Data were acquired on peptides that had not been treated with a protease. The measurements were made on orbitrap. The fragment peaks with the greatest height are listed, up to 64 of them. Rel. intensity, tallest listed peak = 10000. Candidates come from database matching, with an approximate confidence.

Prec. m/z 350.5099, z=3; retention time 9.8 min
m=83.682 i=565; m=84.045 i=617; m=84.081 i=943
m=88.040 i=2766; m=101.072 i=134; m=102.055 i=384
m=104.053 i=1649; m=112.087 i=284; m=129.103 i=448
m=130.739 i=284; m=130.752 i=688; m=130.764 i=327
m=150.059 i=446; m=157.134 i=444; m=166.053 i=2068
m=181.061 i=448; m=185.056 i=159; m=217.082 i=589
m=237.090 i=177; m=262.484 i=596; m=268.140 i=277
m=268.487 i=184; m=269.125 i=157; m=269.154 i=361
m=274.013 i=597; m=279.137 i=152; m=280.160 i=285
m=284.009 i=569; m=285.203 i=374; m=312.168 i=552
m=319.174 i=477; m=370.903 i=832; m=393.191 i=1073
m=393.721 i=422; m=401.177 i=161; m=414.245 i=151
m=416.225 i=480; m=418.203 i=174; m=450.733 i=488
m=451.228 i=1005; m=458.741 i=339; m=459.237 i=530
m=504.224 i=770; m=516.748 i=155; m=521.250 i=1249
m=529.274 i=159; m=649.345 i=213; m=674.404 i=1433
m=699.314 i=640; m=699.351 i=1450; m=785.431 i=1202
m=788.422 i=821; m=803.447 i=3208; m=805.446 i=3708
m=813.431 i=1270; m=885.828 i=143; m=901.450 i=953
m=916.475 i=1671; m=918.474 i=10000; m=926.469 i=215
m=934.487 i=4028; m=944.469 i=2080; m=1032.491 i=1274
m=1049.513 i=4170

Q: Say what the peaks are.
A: y1 +M (150.059) | y2 +S (237.090) | y3 +R (393.191) | y4 +Q (521.250) | y5 +K (649.345) | y6 +R (805.446) | y6(3+) (269.154) | y7 +E (934.487) | y7(3+) (312.168) | b3 +DER (401.177) | b4 +K (529.274) | b6 +QR (813.431) | b7(2+) +S (450.733) | y4-NH3 (504.224) | y6-NH3 (788.422) | y7-H2O (916.475) | y7-H2O(2+) (458.741) | y7-NH3(2+) (459.237) | a1 (88.040) | a2 (217.082) | precursor (1049.513) | int. ERK (414.245) | E-H2O immonium (84.045) | K-NH3 immonium (84.081) | Q immonium (101.072) | E immonium (102.055) | M immonium (104.053) | R-NH3 immonium (112.087)

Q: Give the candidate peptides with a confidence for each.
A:
1. DERKQRSM	99%